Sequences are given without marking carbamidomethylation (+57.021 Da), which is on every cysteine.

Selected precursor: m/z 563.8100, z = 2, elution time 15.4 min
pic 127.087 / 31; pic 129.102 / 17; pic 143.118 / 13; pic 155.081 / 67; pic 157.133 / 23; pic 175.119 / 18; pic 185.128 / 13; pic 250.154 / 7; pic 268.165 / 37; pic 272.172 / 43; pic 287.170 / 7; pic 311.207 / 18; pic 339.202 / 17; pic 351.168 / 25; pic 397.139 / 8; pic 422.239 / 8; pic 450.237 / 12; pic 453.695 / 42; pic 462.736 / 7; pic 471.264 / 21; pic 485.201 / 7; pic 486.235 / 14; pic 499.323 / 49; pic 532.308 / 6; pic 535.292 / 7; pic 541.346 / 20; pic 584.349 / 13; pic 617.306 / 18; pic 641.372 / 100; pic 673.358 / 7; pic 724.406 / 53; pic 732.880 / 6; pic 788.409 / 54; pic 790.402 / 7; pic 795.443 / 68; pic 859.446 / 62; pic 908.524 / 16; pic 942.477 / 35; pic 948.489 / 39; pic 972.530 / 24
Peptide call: GPLAM(+15.99)GLAQPR (probable, 90%)
Mods: oxidation on M5
Monoisotopic mass: 1125.5965 Da
Precursor mass error: +8.0 ppm
Intensity explained: 67%
Protein: DNA-binding protein REPIN1 (REPIN1, Q9BWE0)
Protein's organism: Homo sapiens
Order not fixed by the main ion series: A8-Q9
Explained peaks: 127.087 a2+, 155.081 b2+, 157.133 int LA-CO, 175.119 y1+, 185.128 int LA, 250.154 b3-H2O+, 268.165 b3+, 272.172 y2+, 311.207 a4+, 339.202 b4+, 422.239 b5-CH4SO+, 471.264 y4+, 486.235 b5+, 535.292 y10++, 584.349 y5+, 641.372 y6+, 724.406 y7-CH4SO+, 788.409 y7+, 795.443 y8-CH4SO+, 859.446 y8+, 972.530 y9+

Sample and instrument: Sample organism: Homo sapiens. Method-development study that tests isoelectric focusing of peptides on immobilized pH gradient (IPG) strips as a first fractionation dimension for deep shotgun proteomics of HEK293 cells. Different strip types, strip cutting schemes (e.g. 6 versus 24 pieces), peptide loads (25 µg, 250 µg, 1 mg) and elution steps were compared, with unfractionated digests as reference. Experimental condition: run type: fraction series; strain: HEK293; material: cells; fraction: 21. Enzyme used for proteolysis: trypsin. The peptide ions were fragmented by HCD.